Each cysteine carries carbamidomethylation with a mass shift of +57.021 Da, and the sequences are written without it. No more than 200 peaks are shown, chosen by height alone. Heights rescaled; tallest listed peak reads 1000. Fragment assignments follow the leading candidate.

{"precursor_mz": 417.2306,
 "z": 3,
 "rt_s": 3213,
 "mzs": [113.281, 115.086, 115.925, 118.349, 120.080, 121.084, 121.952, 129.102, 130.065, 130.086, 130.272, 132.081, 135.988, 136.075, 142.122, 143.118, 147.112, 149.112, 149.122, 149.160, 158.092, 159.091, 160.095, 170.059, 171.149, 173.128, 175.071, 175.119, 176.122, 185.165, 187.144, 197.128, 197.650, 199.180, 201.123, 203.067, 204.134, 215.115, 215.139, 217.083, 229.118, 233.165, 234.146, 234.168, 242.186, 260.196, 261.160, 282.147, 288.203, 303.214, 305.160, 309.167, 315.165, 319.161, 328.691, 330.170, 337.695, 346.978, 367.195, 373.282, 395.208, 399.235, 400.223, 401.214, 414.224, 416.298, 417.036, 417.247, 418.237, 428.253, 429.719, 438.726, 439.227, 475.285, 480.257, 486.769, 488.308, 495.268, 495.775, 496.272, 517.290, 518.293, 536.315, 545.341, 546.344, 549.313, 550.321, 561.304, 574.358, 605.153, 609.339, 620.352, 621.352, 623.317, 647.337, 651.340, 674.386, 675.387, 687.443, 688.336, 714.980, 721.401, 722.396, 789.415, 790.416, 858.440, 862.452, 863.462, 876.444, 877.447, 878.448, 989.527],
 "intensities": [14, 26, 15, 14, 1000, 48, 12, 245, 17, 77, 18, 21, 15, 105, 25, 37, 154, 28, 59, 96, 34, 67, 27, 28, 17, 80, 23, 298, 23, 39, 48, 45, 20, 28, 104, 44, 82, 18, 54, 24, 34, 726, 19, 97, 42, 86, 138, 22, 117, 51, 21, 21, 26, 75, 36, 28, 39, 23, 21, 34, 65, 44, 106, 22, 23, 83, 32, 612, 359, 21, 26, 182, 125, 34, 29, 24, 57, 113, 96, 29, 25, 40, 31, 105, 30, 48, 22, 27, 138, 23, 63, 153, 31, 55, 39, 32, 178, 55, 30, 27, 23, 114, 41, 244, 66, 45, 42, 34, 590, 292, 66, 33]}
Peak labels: 120.08 Imm-F | 233.17 a2 | 876.44 y7 | 175.12 y1 | 877.45 y7 isotope | 789.42 y6 | 438.73 y7(2+) | 674.39 y5 | 261.16 b2 | 439.23 y7(2+) isotope | 495.27 y8(2+) | 545.34 y4 | 201.12 LS internal | 234.17 a2 isotope | 495.78 y8(2+) isotope | 173.13 LS-CO internal | 790.42 y6 isotope | 878.45 y7 2nd isotope | 395.21 y6(2+) | 675.39 y5 isotope | 303.21 y2 | 121.08 Imm-F isotope | 858.44 y7-H2O | 203.07 SD internal | 242.19 LK internal | 337.70 y5(2+) | 328.69 y5-H2O(2+) | 158.09 y1-NH3 | 989.53 y8 | 546.34 y4 isotope | 496.27 y8(2+) 2nd isotope | 429.72 y7-H2O(2+) | 175.07 SD-CO internal | 176.12 y1 isotope
Proposed peptide: LFLSDEELKR
Confidence: 99%
Mods: none; Theoretical neutral mass: 1248.6714 Da; Matched intensity: 53%; Cleavages seen: 7 of 9; Protein: Transient receptor potential cation channel subfamily M member 1 (TRPM1, Q7Z4N2); Observed mass: 1248.670 Da

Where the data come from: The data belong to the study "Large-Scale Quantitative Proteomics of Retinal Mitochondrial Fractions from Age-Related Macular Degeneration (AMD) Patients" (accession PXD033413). organism=Homo sapiens. The sample: material: retinal pigment epithelium, organelle-enriched fraction; clinical group: no AMD (Minnesota Grading System stage 1). The digesting enzyme was trypsin. Spectra were acquired on Orbitrap Fusion Lumos.